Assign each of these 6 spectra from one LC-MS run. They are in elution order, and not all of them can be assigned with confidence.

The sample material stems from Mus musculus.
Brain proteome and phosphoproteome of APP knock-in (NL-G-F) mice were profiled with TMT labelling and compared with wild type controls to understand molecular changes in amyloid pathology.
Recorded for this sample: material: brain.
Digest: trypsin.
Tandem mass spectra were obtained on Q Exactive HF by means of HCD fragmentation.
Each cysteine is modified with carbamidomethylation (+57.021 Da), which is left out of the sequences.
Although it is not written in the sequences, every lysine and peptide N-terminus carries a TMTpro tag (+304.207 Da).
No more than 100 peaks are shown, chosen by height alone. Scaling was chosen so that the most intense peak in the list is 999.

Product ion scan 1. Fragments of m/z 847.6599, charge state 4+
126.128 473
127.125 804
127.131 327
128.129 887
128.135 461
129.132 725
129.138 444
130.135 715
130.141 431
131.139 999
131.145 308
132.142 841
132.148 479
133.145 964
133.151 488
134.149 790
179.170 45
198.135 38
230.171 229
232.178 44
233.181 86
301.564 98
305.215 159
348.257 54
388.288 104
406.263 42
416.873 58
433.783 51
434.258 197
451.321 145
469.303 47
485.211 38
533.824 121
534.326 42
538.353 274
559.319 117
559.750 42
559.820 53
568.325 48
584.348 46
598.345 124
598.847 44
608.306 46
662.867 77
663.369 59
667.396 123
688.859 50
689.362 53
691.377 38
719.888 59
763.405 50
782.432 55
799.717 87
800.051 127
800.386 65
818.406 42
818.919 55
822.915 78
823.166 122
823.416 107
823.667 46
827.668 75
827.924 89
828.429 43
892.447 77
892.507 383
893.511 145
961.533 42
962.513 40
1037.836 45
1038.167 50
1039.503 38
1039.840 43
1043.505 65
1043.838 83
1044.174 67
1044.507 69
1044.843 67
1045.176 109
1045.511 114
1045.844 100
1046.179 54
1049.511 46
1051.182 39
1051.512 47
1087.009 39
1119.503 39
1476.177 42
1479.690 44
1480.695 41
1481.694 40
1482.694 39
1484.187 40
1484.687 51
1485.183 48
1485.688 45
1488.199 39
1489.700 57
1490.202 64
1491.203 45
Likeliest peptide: EKAEEEGGSEEEGSDRS(+79.97)PQESK isolated at M+1
Confidence in the match: 0.98
PTMs: phosphorylation on S17; Bonds covered: 16 of 21
Assignments: 126.128 reporter; 127.125 reporter; 127.131 reporter; 128.129 reporter; 128.135 reporter; 129.132 reporter; 129.138 reporter; 130.135 reporter; 130.141 reporter; 131.139 reporter; 131.145 reporter; 132.142 reporter; 132.148 reporter; 133.145 reporter; 133.151 reporter; 134.149 reporter; 305.215 tag ion; 406.263 a1; 433.783 b2++; 434.258 b1; 451.321 y1; 469.303 b3++; 533.824 b4++; 534.326 b4++ isotope; 538.353 y2; 559.319 y7-H3PO4++; 559.820 y7-H3PO4++ isotope; 598.345 b5++; 598.847 b5++ isotope; 608.306 y7++; 662.867 b6++; 663.369 b6++ isotope; 667.396 y3; 688.859 y10-H3PO4++; 689.362 y10-H3PO4++ isotope; 691.377 b7++; 719.888 b8++; 763.405 b9++; 818.919 b10-H2O++; 822.915 precursor-H3PO4++++; 823.166 precursor-H3PO4++++ isotope; 823.416 precursor-H3PO4++++ 2nd isotope; 823.667 precursor-H3PO4++++ 3rd isotope; 827.924 b10++; 828.429 b10++ isotope; 892.447 b11++; 892.507 y5; 893.511 y5 isotope; 961.533 y6-H3PO4

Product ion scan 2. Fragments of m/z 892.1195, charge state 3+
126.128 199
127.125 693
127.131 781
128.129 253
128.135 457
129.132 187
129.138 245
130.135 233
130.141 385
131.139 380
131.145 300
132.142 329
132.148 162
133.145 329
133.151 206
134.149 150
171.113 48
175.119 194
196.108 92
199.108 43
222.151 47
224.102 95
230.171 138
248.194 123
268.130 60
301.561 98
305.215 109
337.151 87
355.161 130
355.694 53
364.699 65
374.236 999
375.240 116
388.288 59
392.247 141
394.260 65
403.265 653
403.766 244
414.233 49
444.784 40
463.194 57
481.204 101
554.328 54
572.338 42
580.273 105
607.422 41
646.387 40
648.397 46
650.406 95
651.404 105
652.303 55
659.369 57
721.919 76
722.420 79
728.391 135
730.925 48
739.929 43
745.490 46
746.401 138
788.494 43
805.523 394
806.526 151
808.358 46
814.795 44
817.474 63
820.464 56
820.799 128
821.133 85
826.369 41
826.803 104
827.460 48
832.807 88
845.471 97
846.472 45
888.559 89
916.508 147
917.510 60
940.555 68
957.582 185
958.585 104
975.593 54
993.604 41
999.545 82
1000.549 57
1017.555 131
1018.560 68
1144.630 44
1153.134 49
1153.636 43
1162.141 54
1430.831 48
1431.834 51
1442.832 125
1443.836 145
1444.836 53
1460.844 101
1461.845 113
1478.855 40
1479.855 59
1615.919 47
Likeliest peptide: S(+79.97)PTSSVATPSSTIST(+79.97)PTKR isolated at M+1
Confidence in the match: 0.40
Could also be: SPT(+79.97)SSVATPSSTIST(+79.97)PTKR isolated at M+1 0.20; SPTSS(+79.97)VATPSSTIST(+79.97)PTKR isolated at M+1 0.05; SPTS(+79.97)SVATPSSTIST(+79.97)PTKR isolated at M+1 0.05
Localization is not certain.
Assignments, assuming the first: 126.128 reporter; 127.125 reporter; 127.131 reporter; 128.129 reporter; 128.135 reporter; 129.132 reporter; 129.138 reporter; 130.135 reporter; 130.141 reporter; 131.139 reporter; 131.145 reporter; 132.142 reporter; 132.148 reporter; 133.145 reporter; 133.151 reporter; 134.149 reporter; 175.119 y1; 305.215 tag ion; 394.260 y4-H2O++; 403.265 y4++; 403.766 y4++ isotope; 444.784 y5-H3PO4++; 572.338 b3-H3PO4; 607.422 y2; 652.303 b3-H2O; 659.369 b4-H3PO4; 730.925 y11-H3PO4++; 746.401 b5-H3PO4; 788.494 y4-NH3; 805.523 y4; 806.526 y4 isotope; 826.369 b5-H2O; 845.471 b6-H3PO4; 846.472 b6-H3PO4 isotope; 888.559 y5-H3PO4; 916.508 b7-H3PO4; 917.510 b7-H3PO4 isotope; 975.593 y6-H3PO4; 1017.555 b8-H3PO4; 1018.560 b8-H3PO4 isotope; 1460.844 y11-H3PO4; 1461.845 y11-H3PO4 isotope

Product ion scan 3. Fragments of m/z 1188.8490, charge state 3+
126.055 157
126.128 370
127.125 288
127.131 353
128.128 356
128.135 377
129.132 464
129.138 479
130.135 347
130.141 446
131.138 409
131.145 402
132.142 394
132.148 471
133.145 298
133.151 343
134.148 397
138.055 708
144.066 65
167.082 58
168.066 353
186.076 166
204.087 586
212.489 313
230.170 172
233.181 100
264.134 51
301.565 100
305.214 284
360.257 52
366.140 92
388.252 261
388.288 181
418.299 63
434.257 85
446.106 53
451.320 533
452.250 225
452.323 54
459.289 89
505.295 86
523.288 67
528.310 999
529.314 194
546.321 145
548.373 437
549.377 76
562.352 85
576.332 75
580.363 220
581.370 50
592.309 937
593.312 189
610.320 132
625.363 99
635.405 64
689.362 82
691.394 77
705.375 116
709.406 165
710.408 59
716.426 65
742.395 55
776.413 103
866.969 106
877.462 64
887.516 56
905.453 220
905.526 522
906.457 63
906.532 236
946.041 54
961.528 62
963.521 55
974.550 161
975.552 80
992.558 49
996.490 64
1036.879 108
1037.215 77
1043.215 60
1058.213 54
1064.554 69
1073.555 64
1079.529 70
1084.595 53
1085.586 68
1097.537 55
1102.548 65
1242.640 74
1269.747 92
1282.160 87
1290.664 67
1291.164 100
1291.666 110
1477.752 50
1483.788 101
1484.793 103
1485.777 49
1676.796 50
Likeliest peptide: not identified

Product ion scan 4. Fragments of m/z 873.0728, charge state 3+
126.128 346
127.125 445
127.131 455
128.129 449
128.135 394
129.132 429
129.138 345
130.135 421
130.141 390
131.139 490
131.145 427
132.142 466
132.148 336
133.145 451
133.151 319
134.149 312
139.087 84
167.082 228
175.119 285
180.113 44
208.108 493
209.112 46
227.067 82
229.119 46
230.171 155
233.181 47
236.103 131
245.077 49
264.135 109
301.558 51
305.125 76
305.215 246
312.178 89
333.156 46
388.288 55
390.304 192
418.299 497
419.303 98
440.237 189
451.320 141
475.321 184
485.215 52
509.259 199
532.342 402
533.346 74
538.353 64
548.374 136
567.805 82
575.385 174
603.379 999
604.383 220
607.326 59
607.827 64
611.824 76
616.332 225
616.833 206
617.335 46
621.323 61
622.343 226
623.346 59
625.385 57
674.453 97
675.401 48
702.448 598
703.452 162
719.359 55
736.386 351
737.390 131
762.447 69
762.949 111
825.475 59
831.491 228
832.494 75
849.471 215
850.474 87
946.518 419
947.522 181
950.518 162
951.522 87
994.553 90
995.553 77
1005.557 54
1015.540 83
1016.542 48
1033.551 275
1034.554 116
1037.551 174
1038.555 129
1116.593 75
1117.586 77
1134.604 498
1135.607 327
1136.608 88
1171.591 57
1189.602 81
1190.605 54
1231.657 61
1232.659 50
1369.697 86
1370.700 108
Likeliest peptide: LGGAVEDSSS(+79.97)PPSTLNLS(+79.97)GAHR isolated at M+1
Confidence in the match: 0.90
Could also be: LGGAVEDSS(+79.97)SPPSTLNLS(+79.97)GAHR isolated at M+1 0.10
Localization is not certain.
PTMs: phosphorylation on S10 and phosphorylation on S18; Bonds covered: 11 of 21
Assignments, assuming the first: 126.128 reporter; 127.125 reporter; 127.131 reporter; 128.129 reporter; 128.135 reporter; 129.132 reporter; 129.138 reporter; 130.135 reporter; 130.141 reporter; 131.139 reporter; 131.145 reporter; 132.142 reporter; 132.148 reporter; 133.145 reporter; 133.151 reporter; 134.149 reporter; 175.119 y1; 227.067 internal ED-H2O; 229.119 internal VE; 245.077 internal ED; 305.215 tag ion; 312.178 y2; 390.304 a1; 418.299 b1; 419.303 b1 isotope; 440.237 y4; 475.321 b2; 509.259 y5-H3PO4; 532.342 b3; 533.346 b3 isotope; 567.805 y11-H3PO4++; 575.385 a4; 603.379 b4; 604.383 b4 isotope; 616.332 y12-H3PO4++; 616.833 y12-H3PO4++ isotope; 617.335 y12-H3PO4++ 2nd isotope; 622.343 y6-H3PO4; 623.346 y6-H3PO4 isotope; 674.453 a5; 702.448 b5; 703.452 b5 isotope; 736.386 y7-H3PO4; 737.390 y7-H3PO4 isotope; 831.491 b6; 832.494 b6 isotope; 849.471 y8-H3PO4; 850.474 y8-H3PO4 isotope; 946.518 b7; 947.522 b7 isotope; 950.518 y9-H3PO4; 951.522 y9-H3PO4 isotope; 1005.557 a8; 1015.540 b8-H2O; 1016.542 b8-H2O isotope; 1033.551 b8; 1034.554 b8 isotope; 1037.551 y10-H3PO4; 1038.555 y10-H3PO4 isotope; 1134.604 y11-H3PO4; 1135.607 y11-H3PO4 isotope; 1136.608 y11-H3PO4 2nd isotope; 1189.602 b10-H3PO4; 1190.605 b10-H3PO4 isotope; 1231.657 y12-H3PO4; 1232.659 y12-H3PO4 isotope

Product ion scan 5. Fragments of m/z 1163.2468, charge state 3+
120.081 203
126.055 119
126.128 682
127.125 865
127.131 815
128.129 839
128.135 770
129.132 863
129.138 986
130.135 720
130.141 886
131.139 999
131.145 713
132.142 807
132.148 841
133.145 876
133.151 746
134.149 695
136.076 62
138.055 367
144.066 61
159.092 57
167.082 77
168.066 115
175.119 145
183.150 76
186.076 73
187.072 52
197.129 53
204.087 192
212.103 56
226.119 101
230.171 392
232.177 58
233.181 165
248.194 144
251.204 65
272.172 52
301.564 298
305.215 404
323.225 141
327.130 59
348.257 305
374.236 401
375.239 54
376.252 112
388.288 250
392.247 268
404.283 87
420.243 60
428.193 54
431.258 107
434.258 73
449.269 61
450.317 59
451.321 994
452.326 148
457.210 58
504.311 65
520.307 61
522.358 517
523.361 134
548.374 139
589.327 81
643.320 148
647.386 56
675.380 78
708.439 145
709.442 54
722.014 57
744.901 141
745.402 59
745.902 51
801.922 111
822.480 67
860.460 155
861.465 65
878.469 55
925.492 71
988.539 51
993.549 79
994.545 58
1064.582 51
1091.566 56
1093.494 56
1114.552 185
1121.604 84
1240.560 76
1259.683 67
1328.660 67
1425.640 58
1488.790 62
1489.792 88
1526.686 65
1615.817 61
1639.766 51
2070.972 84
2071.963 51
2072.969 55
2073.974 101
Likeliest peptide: S(+79.97)GPFGQIFRPDNFVFGQSGAGNNWAK isolated at M+1
Confidence in the match: 0.95
PTMs: phosphorylation on S1; Bonds covered: 7 of 25
Assignments: 120.081 F immonium; 126.128 reporter; 127.125 reporter; 127.131 reporter; 128.129 reporter; 128.135 reporter; 129.132 reporter; 129.138 reporter; 130.135 reporter; 130.141 reporter; 131.139 reporter; 131.145 reporter; 132.142 reporter; 132.148 reporter; 133.145 reporter; 133.151 reporter; 134.149 reporter; 159.092 W immonium; 305.215 tag ion; 327.130 internal PDN; 431.258 b2-H3PO4; 451.321 y1; 452.326 y1 isotope; 522.358 y2; 523.361 y2 isotope; 675.380 b4-H3PO4; 708.439 y3; 709.442 y3 isotope; 744.901 b11-H3PO4++; 745.402 b11-H3PO4++ isotope; 745.902 b11-H3PO4++ 2nd isotope; 801.922 b12-H3PO4++; 822.480 y4; 860.460 b6-H3PO4; 861.465 b6-H3PO4 isotope; 993.549 y6; 994.545 y6 isotope; 1064.582 y7; 1121.604 y8; 1488.790 b11-H3PO4; 1489.792 b11-H3PO4 isotope

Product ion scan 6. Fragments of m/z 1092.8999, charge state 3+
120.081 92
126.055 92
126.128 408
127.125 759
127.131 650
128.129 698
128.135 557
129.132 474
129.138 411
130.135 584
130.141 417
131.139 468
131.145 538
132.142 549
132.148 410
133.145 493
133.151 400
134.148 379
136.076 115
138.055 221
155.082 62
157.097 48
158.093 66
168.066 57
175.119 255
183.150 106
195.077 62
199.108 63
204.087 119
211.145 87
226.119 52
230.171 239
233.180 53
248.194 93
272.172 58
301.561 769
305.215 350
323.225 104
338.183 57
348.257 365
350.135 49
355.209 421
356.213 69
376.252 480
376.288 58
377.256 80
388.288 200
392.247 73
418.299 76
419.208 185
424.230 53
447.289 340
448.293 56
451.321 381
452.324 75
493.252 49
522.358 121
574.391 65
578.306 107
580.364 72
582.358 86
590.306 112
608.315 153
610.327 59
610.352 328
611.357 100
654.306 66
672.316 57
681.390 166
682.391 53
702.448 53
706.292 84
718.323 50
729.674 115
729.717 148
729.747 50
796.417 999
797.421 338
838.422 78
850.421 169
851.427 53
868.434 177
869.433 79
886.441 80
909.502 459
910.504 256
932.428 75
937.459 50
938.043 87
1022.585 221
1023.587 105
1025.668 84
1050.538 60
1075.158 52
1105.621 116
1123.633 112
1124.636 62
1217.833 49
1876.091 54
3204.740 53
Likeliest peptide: AAYADLLTPLISKLS(+79.97)PYPSS(+79.97)PM(+15.99)R isolated at M+1
Confidence in the match: 0.70
Could also be: AAYADLLTPLISKLS(+79.97)PYPS(+79.97)SPM(+15.99)R isolated at M+1 0.15; AAYADLLTPLIS(+79.97)KLSPYPSS(+79.97)PM(+15.99)R isolated at M+1 0.05
Localization is not certain.
Assignments, assuming the first: 126.128 reporter; 127.125 reporter; 127.131 reporter; 128.129 reporter; 128.135 reporter; 129.132 reporter; 129.138 reporter; 130.135 reporter; 130.141 reporter; 131.139 reporter; 131.145 reporter; 132.142 reporter; 132.148 reporter; 133.145 reporter; 133.151 reporter; 134.148 reporter; 136.076 Y immonium; 158.093 y1-NH3; 175.119 y1; 305.215 tag ion; 348.257 a1; 350.135 internal YAD; 355.209 y3-CH4SO; 356.213 y3-CH4SO isotope; 376.252 b1; 377.256 b1 isotope; 419.208 y3; 447.289 b2; 448.293 b2 isotope; 582.358 a3; 610.352 b3; 611.357 b3 isotope; 672.316 y6-H3PO4; 681.390 b4; 682.391 b4 isotope; 706.292 y6-CH4SO; 796.417 b5; 797.421 b5 isotope; 909.502 b6; 910.504 b6 isotope; 932.428 y8-H3PO4; 1022.585 b7; 1023.587 b7 isotope; 1105.621 b8-H2O; 1123.633 b8; 1124.636 b8 isotope